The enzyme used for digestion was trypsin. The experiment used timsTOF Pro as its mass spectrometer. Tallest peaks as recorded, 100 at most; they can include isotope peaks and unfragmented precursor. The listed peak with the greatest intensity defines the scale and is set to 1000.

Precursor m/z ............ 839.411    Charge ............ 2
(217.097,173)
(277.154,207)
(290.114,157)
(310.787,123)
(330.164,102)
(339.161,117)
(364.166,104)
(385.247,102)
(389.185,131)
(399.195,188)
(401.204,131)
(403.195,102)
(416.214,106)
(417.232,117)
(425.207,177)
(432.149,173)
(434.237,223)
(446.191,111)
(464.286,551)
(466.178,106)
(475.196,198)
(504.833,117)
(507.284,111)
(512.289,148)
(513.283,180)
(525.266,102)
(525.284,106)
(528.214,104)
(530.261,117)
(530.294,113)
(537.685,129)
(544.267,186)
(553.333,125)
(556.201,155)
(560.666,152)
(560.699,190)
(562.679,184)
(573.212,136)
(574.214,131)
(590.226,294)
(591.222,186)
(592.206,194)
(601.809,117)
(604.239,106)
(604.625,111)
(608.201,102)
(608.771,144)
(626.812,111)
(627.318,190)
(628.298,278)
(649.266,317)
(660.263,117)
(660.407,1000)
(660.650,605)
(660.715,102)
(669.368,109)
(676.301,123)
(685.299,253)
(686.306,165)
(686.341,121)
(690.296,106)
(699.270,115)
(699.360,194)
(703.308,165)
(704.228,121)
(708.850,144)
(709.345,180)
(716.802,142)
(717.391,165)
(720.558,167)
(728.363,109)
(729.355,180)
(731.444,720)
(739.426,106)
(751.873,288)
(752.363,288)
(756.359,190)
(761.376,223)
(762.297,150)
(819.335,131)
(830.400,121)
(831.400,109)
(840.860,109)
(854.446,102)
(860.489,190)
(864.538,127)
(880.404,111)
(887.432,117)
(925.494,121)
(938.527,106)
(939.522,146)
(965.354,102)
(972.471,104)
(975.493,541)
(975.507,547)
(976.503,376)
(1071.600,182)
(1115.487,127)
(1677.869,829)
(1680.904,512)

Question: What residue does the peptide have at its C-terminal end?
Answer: That is lysine (K).

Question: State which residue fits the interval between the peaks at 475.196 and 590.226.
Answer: The residue matching the gap of 115.030 is aspartate (D), residue mass 115.027.

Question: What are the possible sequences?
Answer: SAMGQDIDEAPVFLGK
Confidence: secure
Other candidates: none

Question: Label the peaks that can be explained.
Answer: y4 = 464.286; y6 +PV = 660.407; y7 +A = 731.444; y8 +E = 860.489; y9 +D = 975.507; b3 +SAM = 290.114; b5 +GQ = 475.196; b6 +D = 590.226; b7 +I = 703.308; y13-NH3^2 = 686.341; y14-NH3^2 = 751.873; b7-H2O = 685.299; parent-H2O^2 = 830.400; b7-H2O+i = 686.306; y9+i = 976.503

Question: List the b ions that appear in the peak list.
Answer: b3, b5, b6 and b7.

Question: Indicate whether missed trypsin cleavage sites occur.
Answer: Missed sites: 0.